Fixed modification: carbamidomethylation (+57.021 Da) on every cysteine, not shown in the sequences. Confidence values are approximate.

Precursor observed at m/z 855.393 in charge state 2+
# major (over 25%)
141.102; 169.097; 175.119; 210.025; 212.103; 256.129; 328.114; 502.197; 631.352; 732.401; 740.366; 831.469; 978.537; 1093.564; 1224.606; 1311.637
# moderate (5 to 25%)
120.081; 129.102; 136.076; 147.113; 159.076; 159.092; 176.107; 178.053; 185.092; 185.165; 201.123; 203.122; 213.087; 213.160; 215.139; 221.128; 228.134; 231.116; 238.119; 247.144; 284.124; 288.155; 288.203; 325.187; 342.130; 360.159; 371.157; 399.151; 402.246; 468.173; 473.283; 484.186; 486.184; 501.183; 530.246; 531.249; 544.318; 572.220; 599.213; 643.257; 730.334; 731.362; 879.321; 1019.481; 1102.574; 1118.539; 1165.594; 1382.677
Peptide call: DDPASMDFVTSAANIR
Chance of being right: 99%
Modified residues: none | Elemental formula: C71H112N20O27S | Monoisotopic mass: 1708.7726 Da | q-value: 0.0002 | Protein match: SUMO-activating enzyme subunit (PLOB_00034149, A0ABN8S4C2) | Residues: 349-364 | Taxon: Porites lobata
Interpreted peaks: 175.119 y1; 288.203 y2; 402.246 y3; 473.283 y4; 544.318 y5; 631.352 y6; 732.401 y7; 831.469 y8; 978.537 y9; 1093.564 y10; 1224.606 y11; 1311.637 y12; 1382.677 y13; 740.366 y14++; 328.114 b3; 399.151 b4; 486.184 b5; 879.321 b8; 731.362 y14-H2O++; 468.173 b5-H2O; 599.213 b6-H2O; 371.157 a4; 141.102 int PA-CO; 159.076 int AS; 169.097 int PA; 185.092 int DP-CO; 201.123 int VT; 213.087 int DP; 228.134 int NI; 238.119 int PAS-H2O; 247.144 int FV; 256.129 int PAS; 284.124 int DPA; 288.155 int VTS; 502.197 int PASMD; 120.081 imm(F)

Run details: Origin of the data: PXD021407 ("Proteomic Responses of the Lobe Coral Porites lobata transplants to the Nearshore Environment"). The sample was obtained from Porites lobata. Conditions of this sample: material: coral fragment; extract: host S9 post-mitochondrial protein fraction, tryptic digest. Proteolysis: trypsin. Fragmentation was carried out by HCD, with Q Exactive as the instrument.